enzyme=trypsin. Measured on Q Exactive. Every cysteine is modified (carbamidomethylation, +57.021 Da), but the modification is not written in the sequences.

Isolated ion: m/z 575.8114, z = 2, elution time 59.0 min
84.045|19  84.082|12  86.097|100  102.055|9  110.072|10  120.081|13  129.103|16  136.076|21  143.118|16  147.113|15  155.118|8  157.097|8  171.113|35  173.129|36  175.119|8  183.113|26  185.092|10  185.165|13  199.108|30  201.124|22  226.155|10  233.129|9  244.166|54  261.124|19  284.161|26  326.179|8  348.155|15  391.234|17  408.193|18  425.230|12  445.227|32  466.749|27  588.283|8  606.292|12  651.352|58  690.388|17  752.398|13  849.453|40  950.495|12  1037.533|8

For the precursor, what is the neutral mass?
The calculation (m/z − 1.00728) × 2 returns 1149.608 Da.

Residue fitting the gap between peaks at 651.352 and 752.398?
The interval measures 101.046 and matches threonine (T), residue mass 101.048.

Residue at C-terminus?
Lysine [K].

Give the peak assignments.
84.082 [Imm-K-NH3] | 86.097 [Imm-L/I] | 120.081 [Imm-F] | 129.103 [y_1-H2O] | 136.076 [Imm-Y] | 147.113 [y_1] | 171.113 [internal-TP-CO] | 173.129 [a_2] | 183.113 [b_2-H2O] | 199.108 [internal-TP] | 201.124 [b_2] | 226.155 [y_2-H2O] | 233.129 [internal-PY-CO] | 244.166 [y_2] | 261.124 [internal-PY] | 284.161 [b_3-H2O] | 326.179 [y_5++] | 391.234 [y_3] | 408.193 [internal-PYF] | 425.230 [y_7++] | 466.749 [y_8-H2O++] | 606.292 [internal-PTPYF] | 651.352 [y_5] | 752.398 [y_6] | 849.453 [y_7] | 950.495 [y_8] | 1037.533 [y_9]

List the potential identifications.
LSTPTPYFPK
Confidence: 99%

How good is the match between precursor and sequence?
Theoretical m/z 575.8108; mass error +1.1 ppm.

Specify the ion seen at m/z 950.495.
Peak m/z 950.495 -> y_8: the last 8 residues (TPTPYFPK), charge 1+.

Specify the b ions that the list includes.
b2.